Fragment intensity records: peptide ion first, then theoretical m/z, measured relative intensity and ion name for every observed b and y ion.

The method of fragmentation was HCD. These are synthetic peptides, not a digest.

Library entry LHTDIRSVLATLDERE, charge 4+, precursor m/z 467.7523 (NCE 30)
148.060: 2 y1
251.150: 34 b2
274.619: 2 y4++
304.162: 13 y2
331.161: 5 y5++
352.198: 3 b3
381.685: 2 y6++
412.225: 4 b7++
433.204: 49 y3
461.759: 29 b8++
467.225: 10 b4
518.301: 35 b9++
548.231: 100 y4
553.819: 39 b10++
580.309: 1 b5
604.343: 13 b11++
661.315: 27 y5
762.363: 6 y6
922.510: 4 b8
1035.595: 2 b9
1106.632: 3 b10

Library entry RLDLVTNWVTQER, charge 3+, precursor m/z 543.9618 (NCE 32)
175.119: 12 y1
267.138: 2 y4++
304.162: 5 y2
349.713: 2 b6++
385.219: 12 b3
432.220: 11 y3
498.303: 28 b4
499.775: 3 b8++
533.268: 100 y4
597.372: 29 b5
632.336: 50 y5
698.420: 10 b6
812.462: 39 b7
818.416: 15 y6
932.458: 6 y7
998.542: 9 b8
1033.506: 2 y8

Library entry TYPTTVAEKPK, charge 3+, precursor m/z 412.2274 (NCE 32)
147.113: 43 y1
244.166: 100 y2
265.118: 33 b2
286.674: 7 y5++
336.208: 3 y6++
372.261: 64 y3
386.732: 4 y7++
437.256: 8 y8++
485.782: 47 y9++
501.303: 27 y4
572.340: 100 y5
671.409: 52 y6
772.456: 91 y7
873.504: 65 y8

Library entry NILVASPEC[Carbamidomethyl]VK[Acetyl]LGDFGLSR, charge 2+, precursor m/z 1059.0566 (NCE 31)
175.119: 5 y1
228.134: 83 b2
262.151: 5 y2
341.218: 95 b3
432.257: 10 y4
440.287: 24 b4
511.324: 10 b5
579.325: 49 y5
598.356: 6 b6
647.335: 2 y11++
694.352: 5 y6
751.373: 30 y7
760.382: 18 y13++
803.898: 5 y14++
824.451: 1 b8
864.457: 23 y8
1034.563: 26 y9
1133.631: 11 y10
1293.662: 14 y11
1422.705: 8 y12
1519.757: 100 y13
1606.789: 49 y14
1677.827: 46 y15
1776.895: 14 y16
1889.979: 3 y17

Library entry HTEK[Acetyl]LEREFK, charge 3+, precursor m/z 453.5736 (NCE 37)
147.113: 100 y1
239.114: 73 b2
294.181: 56 y2
368.156: 11 b3
468.749: 27 b7++
496.282: 23 y7++
533.270: 31 b8++
538.262: 31 b4
560.803: 8 y8++
579.325: 26 y4
606.804: 19 b9++
611.327: 27 y9++
708.367: 50 y5
821.452: 64 y6
991.557: 48 y7

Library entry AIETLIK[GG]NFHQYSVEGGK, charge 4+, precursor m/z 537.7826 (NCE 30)
147.113: 6 y1
185.128: 26 b2
204.134: 5 y2
245.137: 1 y5++
261.156: 18 y3
314.171: 3 b3
390.198: 12 y4
415.219: 6 b4
489.267: 8 y5
502.743: 11 y9++
503.248: 10 y12+++
528.303: 4 b5
540.943: 12 y13+++
576.299: 17 y6
578.637: 13 y14+++
612.320: 8 y15+++
633.299: 35 y11++
655.334: 6 y16+++
739.362: 15 y7
754.368: 100 y12++
810.910: 47 y13++
867.452: 32 y14++
917.976: 10 y15++
982.497: 2 y16++
1004.480: 5 y9

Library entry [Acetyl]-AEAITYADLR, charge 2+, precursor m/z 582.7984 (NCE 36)
175.119: 23 y1
243.098: 95 b2
288.203: 92 y2
314.135: 86 b3
319.169: 2 y5++
403.230: 7 y3
427.219: 6 b4
474.267: 14 y4
528.266: 5 b5
637.330: 36 y5
738.378: 100 y6
851.462: 35 y7
922.499: 16 y8

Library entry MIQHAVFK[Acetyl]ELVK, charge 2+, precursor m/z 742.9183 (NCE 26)
147.113: 28 y1
245.132: 18 b2
246.181: 22 y2
359.265: 14 y3
373.190: 34 b3
488.308: 12 y4
499.268: 20 b8++
510.249: 32 b4
556.827: 87 y9++
563.789: 66 b9++
581.286: 54 b5
620.331: 16 b10++
620.856: 66 y10++
658.413: 17 y5
669.866: 12 b11++
677.398: 29 y11++
680.355: 40 b6
805.482: 59 y6
827.423: 17 b7
904.550: 83 y7
975.587: 100 y8
997.529: 14 b8
1112.646: 92 y9
1126.571: 42 b9
1239.655: 36 b10
1240.705: 30 y10
1338.724: 27 b11

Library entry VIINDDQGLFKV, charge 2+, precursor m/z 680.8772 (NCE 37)
118.086: 4 y1
213.160: 100 b2
246.181: 44 y2
393.250: 32 y3
506.334: 9 y4
563.355: 26 y5
691.414: 14 y6
806.441: 19 y7
921.468: 21 y8
1035.510: 49 y9
1148.595: 38 y10
1261.679: 3 y11

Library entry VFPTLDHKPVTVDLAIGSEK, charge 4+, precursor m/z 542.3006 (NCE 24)
147.113: 1 y1
247.144: 23 b2
267.150: 7 y5++
302.669: 2 y6++
359.211: 2 y7++
363.187: 2 y3
420.209: 31 y4
483.929: 2 b13+++
533.293: 27 y5
545.303: 5 b15+++
604.330: 18 y6
608.335: 2 y17+++
614.843: 2 y12++
640.686: 100 y18+++
689.709: 8 y19+++
717.414: 5 y7
725.390: 16 b13++
747.420: 2 y14++
781.932: 7 b14++
817.451: 9 b15++
832.441: 7 y8
861.475: 2 y16++
911.999: 1 y17++

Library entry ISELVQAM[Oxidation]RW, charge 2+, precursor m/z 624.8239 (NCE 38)
201.123: 35 b2
205.097: 5 y1
330.166: 100 b3
361.198: 19 y2
443.250: 11 b4
508.234: 18 y3
579.271: 38 y4
707.329: 86 y5
806.398: 53 y6
919.482: 20 y7
1048.524: 16 y8
1135.556: 26 y9

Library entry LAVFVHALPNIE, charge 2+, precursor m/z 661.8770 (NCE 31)
148.060: 44 y1
185.128: 36 b2
261.145: 30 y2
284.197: 13 b3
431.265: 7 b4
472.240: 60 y4
474.787: 6 b9++
667.393: 29 b6
738.430: 59 b7
851.514: 100 b8
1039.557: 6 y9
1062.609: 79 b10
1175.693: 9 b11